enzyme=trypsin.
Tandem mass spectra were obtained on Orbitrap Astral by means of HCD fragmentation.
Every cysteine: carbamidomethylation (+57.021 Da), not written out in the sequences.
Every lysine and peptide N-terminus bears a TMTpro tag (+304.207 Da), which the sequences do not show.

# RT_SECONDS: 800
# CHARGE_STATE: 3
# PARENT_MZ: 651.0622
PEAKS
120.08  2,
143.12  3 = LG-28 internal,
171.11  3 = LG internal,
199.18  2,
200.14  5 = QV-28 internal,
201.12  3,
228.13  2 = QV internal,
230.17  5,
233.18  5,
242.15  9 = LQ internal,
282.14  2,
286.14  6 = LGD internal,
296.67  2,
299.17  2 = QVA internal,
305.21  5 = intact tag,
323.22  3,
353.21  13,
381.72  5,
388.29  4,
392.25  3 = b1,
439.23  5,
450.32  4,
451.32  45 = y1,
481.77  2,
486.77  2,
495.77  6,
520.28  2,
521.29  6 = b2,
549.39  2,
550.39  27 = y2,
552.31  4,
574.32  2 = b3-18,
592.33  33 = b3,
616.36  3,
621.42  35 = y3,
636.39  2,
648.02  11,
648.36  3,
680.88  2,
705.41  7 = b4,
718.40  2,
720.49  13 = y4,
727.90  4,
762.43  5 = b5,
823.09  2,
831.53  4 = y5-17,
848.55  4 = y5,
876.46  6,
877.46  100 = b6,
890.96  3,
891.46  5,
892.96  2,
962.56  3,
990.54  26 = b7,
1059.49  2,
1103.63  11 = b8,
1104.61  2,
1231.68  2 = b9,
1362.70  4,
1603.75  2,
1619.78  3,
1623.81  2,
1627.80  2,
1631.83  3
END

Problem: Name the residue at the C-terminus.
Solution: Lysine [K].

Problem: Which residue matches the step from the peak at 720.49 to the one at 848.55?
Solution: Gap 128.06: glutamine (Q), residue mass 128.06.

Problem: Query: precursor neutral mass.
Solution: Take the m/z, subtract 1.00728, multiply what remains by 3, and you get 1950.165 Da.

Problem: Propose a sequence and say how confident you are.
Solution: SEALGDILQVAVK
Assignment confidence: 0.99
Also possible: -

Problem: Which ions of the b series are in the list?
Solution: b1, b2, b3, b4, b5, b6, b7, b8 and b9.